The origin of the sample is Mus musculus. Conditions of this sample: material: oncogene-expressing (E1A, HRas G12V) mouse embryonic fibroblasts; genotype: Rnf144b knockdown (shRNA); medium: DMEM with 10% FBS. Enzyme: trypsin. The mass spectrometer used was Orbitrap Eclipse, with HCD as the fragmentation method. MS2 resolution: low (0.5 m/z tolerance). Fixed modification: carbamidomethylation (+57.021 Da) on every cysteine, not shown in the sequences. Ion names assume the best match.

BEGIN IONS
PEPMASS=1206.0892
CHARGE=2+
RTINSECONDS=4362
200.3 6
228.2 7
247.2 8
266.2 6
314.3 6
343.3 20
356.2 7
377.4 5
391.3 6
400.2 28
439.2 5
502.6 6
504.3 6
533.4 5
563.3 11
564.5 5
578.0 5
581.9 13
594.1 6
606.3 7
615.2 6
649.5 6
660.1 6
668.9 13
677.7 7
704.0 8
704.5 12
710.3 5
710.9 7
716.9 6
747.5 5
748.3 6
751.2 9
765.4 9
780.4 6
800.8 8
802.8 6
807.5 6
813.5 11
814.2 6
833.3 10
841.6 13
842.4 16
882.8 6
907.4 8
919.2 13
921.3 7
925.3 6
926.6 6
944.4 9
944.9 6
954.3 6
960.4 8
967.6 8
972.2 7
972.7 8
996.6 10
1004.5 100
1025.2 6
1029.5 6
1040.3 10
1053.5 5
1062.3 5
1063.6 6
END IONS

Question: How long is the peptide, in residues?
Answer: 22 residues long.

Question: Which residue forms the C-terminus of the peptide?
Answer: Lysine, symbol K.

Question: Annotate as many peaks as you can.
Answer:
* 228.2 = y2-H2O
* 343.3 = y3
* 400.2 = y4
* 439.2 = b4
* 563.3 = y5
* 704.5 = b6
* 710.3 = y6
* 765.4 = b14(2+)
* 813.5 = a7
* 841.6 = b7
* 944.4 = a8
* 972.7 = b8
* 996.6 = y9
* 1029.5 = b9

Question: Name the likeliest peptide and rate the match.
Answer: [Gln->pyro-Glu]-QLTLQHHMGSADLNATFYGPVK - near certain, 99%

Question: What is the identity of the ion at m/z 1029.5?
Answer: The peak at m/z 1029.5 belongs to b9, i.e. the first 9 residues (QLTLQHHMG), charge 1+.

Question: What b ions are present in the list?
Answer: b4, b6, b7, b8, b9 and b14.

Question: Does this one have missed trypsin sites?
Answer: None were missed.